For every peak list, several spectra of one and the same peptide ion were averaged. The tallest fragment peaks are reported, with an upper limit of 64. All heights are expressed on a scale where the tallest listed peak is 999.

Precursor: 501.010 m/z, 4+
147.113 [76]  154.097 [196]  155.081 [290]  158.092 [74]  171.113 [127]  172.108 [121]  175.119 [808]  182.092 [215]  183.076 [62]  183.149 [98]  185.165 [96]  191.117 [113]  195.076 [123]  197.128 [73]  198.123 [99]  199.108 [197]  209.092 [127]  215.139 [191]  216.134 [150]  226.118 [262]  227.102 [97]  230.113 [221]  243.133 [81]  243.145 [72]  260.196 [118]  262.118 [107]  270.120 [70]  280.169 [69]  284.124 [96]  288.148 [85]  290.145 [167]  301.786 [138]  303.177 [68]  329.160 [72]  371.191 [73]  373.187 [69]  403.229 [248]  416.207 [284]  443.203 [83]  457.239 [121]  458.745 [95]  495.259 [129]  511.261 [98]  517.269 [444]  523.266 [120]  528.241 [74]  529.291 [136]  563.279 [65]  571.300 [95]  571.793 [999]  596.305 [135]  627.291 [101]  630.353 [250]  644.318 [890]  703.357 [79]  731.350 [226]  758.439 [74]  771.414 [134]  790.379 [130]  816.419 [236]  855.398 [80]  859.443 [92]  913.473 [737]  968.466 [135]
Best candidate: RMQIDSKPEELDRLDR
Posterior probability: 0.99
Explained intensity: 50%
Bonds covered: 12 of 15
Protein: Chaperone protein ClpB (clpB, P63284)
Residues: 402-417
Protein's organism: Escherichia coli
Fragment assignments: y1-NH3 (158.092), y1 (175.119), SK-H2O internal (198.123), PE-CO internal (199.108), PE-H2O internal (209.092), EL-CO internal (215.139), SK internal (216.134), PE internal (227.102), EL internal (243.133), y4^2 (280.169), b2 (288.148), y2 (290.145), MQI internal (373.187), y3 (403.229), b3 (416.207), y7^2 (458.745), y8^2 (523.266), b4 (529.291), y9-NH3^2 (563.279), b14^3 (571.300), y9^2 (571.793), b5-NH3 (627.291), b5 (644.318), a6 (703.357), b6 (731.350), b7 (859.443)

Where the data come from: The sample material stems from Escherichia coli. Fragmentation method: HCD.